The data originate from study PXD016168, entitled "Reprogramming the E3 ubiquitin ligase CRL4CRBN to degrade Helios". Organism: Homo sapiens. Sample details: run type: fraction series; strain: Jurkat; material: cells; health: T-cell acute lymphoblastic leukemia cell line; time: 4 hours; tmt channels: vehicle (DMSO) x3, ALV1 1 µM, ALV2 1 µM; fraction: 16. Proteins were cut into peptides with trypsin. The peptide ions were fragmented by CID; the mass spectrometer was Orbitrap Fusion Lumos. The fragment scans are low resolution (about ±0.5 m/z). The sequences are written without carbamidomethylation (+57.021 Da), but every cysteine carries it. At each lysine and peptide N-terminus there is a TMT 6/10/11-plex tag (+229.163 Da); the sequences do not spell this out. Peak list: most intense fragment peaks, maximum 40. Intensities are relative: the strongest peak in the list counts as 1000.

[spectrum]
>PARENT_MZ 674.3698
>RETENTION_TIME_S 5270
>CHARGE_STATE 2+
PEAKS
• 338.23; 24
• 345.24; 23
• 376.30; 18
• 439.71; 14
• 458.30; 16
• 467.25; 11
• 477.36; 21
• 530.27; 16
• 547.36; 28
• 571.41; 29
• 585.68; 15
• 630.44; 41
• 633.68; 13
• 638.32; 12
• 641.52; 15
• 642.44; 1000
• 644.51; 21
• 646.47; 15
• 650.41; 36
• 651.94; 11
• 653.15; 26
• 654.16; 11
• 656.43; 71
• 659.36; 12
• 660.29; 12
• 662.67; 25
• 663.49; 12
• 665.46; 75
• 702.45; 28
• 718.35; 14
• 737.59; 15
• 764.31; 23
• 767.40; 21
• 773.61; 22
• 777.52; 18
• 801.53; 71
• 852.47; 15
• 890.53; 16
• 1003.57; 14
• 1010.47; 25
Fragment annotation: precursor-H2O^2+ (665.46); b5 (801.53); b3 (571.41); y4 (547.36); b4 (702.45); b1 (345.24); a5 (773.61)
Top hit: DLLMVPM[Oxidation]QR
Conf.: 90%
Elemental formula: C55[13C]4H103N14[15N]O16S2 | Intensity explained: 15% | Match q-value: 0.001 | Protein match: Proto-oncogene vav (VAV1, P15498) | Protein positions: 324-332 | Organism: Homo sapiens | Order taken from the database: P6-R9